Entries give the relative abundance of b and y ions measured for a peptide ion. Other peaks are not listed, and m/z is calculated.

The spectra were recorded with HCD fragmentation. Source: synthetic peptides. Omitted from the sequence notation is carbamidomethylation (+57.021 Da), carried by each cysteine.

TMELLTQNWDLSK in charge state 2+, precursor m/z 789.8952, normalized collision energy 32
362.138 1.00 b3
233.095 0.88 b2
991.484 0.69 y8
1104.568 0.38 y9
475.222 0.29 b4
234.145 0.28 y2
762.378 0.27 y6
462.256 0.24 y4
648.335 0.19 y5
347.229 0.18 y3
890.437 0.18 y7
1217.652 0.16 y10
1346.695 0.14 y11
147.113 0.11 y1
588.306 0.04 b5
689.354 0.02 b6
739.371 0.02 y12^2

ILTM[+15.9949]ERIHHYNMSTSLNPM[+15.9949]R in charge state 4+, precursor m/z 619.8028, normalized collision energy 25
419.207 1.00 y3
533.250 0.79 y4
733.366 0.50 y6
750.679 0.50 y18^3
915.935 0.50 b15^2
778.379 0.29 b12^2
210.107 0.21 y3^2
227.175 0.21 b2
646.334 0.21 y5
267.129 0.14 y4^2
788.373 0.14 y19^3
872.419 0.14 b14^2
972.477 0.14 b16^2
1029.498 0.14 b17^2
519.255 0.07 b12^3
821.895 0.07 b13^2

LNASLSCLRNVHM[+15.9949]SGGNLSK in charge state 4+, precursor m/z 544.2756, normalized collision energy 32
649.656 1.00 y18^3
228.134 0.77 b2
596.966 0.76 y16^3
838.404 0.61 y15^2
625.977 0.53 y17^3
662.347 0.42 y7
559.272 0.39 y15^3
687.670 0.38 y19^3
147.113 0.37 y1
234.145 0.32 y2
809.382 0.31 y8
938.462 0.30 y17^2
894.946 0.25 y16^2
794.888 0.20 y14^2
473.724 0.17 y9^2
575.315 0.17 y6
299.171 0.12 b3
676.663 0.12 b19^3
857.412 0.11 b16^2
714.872 0.10 y13^2
946.441 0.09 y9
530.261 0.08 y14^3
658.330 0.08 y12^2
914.433 0.06 b17^2
523.258 0.04 y10^2
347.229 0.03 y3
580.280 0.03 y11^2

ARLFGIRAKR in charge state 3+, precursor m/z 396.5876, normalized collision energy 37
175.119 1.00 y1
480.809 0.24 y8^2
545.319 0.24 b5
374.251 0.14 y3
424.267 0.12 y7^2
228.146 0.09 b2
303.214 0.09 y2
507.322 0.07 b9^2
658.404 0.07 b6
341.230 0.05 b3
407.756 0.05 b7^2

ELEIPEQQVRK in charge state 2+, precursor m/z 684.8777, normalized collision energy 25
884.495 1.00 y7
372.177 0.44 b3
442.751 0.18 y7^2
499.293 0.12 y8^2
243.134 0.11 b2
563.814 0.09 y9^2
485.261 0.07 b4
997.579 0.07 y8
1126.621 0.07 y9
620.356 0.04 y10^2
303.214 0.02 y2
658.399 0.02 y5

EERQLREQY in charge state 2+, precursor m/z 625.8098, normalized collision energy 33
561.289 1.00 y8^2
496.767 0.38 y7^2
535.273 0.33 b8^2
471.244 0.21 b7^2
836.426 0.21 y6
406.722 0.15 b6^2
708.367 0.13 y5
182.081 0.12 y1
595.283 0.11 y4
656.336 0.11 b5
415.194 0.09 b3
543.252 0.06 b4
259.092 0.03 b2
310.140 0.02 y2
439.182 0.02 y3
941.480 0.02 b7

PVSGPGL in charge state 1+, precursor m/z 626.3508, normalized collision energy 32
286.176 1.00 y3
343.198 0.35 y4
430.230 0.35 y5
284.160 0.18 b3
341.182 0.17 b4
197.128 0.13 b2
495.256 0.06 b6
529.298 0.04 y6
438.235 0.03 b5
189.123 0.02 y2

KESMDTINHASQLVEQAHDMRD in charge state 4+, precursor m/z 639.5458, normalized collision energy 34
421.186 1.00 y3
673.272 0.63 y5
744.309 0.50 y6
337.140 0.47 y5^2
536.213 0.43 y4
1001.411 0.37 y8
671.806 0.30 b12^2
728.348 0.30 b13^2
134.045 0.27 y1
872.368 0.27 y7
607.285 0.23 y10^2
607.777 0.23 b11^2
714.830 0.23 y12^2
919.419 0.23 b8
528.743 0.20 b9^2
750.349 0.20 y13^2
546.255 0.17 y14^3
1100.479 0.17 y9
258.145 0.13 b2
372.658 0.13 y6^2
550.743 0.13 y9^2
564.261 0.13 b10^2
818.878 0.13 y14^2
290.146 0.10 y2
436.688 0.10 y7^2
501.209 0.10 y8^2
584.269 0.10 y15^3
591.244 0.10 b5
692.292 0.10 b6
805.376 0.10 b7
842.404 0.10 b15^2
766.679 0.07 y20^3
777.883 0.07 b14^2
809.694 0.07 y21^3
1040.479 0.07 y18^2
1149.516 0.07 y20^2
1213.563 0.07 y10
1214.547 0.07 b11
345.177 0.03 b3
693.989 0.03 y18^3

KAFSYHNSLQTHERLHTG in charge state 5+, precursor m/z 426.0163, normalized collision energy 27
475.744 1.00 y8^2
468.222 0.89 b8^2
593.956 0.75 y15^3
425.220 0.68 y7^2
424.706 0.47 b7^2
539.773 0.43 y9^2
510.590 0.36 y13^3
177.087 0.30 y2
642.978 0.28 y16^3
597.303 0.16 b5
712.374 0.14 y6
564.945 0.11 y14^3
765.382 0.11 y13^2
356.690 0.10 y6^2
367.685 0.10 b6^2
696.853 0.10 y12^2
317.498 0.09 y8^3
588.793 0.09 b10^2
734.362 0.09 b6
314.146 0.07 y3
200.139 0.06 b2

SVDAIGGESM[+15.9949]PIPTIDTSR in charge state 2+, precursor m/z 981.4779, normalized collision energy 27
789.410 1.00 y7
999.547 0.65 y9
373.172 0.39 b4
1476.700 0.34 y14
478.226 0.21 y4
1233.614 0.18 y11
302.135 0.12 b3
1173.546 0.11 b12
363.199 0.10 y3
963.409 0.10 b10
1419.678 0.10 y13
1146.582 0.09 y10
486.256 0.08 b5
591.310 0.06 y5
729.341 0.06 b8
795.396 0.05 y15^2
187.108 0.04 b2
262.151 0.04 y2
738.854 0.04 y14^2
816.373 0.04 b9
1362.657 0.04 y12
175.119 0.03 y1
692.357 0.03 y6
1589.784 0.03 y15
600.299 0.02 b7
830.914 0.02 y16^2
902.494 0.02 y8
1060.462 0.02 b11

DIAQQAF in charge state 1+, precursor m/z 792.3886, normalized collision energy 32
428.214 1.00 b4
556.273 0.60 b5
300.155 0.55 b3
229.118 0.43 b2
237.123 0.34 y2
493.241 0.15 y4
166.086 0.13 y1
627.310 0.13 b6
365.182 0.08 y3